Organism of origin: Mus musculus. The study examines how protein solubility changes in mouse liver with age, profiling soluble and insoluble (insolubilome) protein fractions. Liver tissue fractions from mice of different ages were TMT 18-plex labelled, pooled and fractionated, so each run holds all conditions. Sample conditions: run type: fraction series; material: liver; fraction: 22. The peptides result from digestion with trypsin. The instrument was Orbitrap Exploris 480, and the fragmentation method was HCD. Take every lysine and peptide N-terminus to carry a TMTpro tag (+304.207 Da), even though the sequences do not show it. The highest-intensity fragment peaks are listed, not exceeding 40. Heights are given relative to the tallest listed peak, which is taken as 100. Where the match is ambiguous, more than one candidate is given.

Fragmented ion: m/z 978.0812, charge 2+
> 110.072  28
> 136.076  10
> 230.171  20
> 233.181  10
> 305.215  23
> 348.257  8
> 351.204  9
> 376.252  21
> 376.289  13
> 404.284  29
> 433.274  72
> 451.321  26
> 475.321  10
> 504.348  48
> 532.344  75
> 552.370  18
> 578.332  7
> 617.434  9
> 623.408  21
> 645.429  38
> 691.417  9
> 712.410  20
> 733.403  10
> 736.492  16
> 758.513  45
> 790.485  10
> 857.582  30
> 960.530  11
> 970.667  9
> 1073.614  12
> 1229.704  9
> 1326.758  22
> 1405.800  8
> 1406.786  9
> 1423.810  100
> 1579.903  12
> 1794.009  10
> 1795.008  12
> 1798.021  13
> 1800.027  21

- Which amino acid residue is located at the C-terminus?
  Residue: arginine (R).

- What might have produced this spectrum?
  * AGVPPGVINIVFGTGPR (prob. 0.99)

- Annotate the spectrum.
  - 733.403: y7
- 960.530: y9
- 1073.614: y10
- 1229.704: y12
- 1326.758: y13
- 1423.810: y14
- 712.410: y14^2
- 1579.903: y16
- 376.252: b1
- 433.274: b2
- 532.344: b3
- 578.332: y11-17^2
- 1405.800: y14-18
- 1406.786: y14-17
- 348.257: a1
- 504.348: a3
- 351.204: int GVPP
- 305.215: cleaved tag

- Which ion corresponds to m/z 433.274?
  m/z 433.274 is b2: the first 2 residues (AG), charge 1+.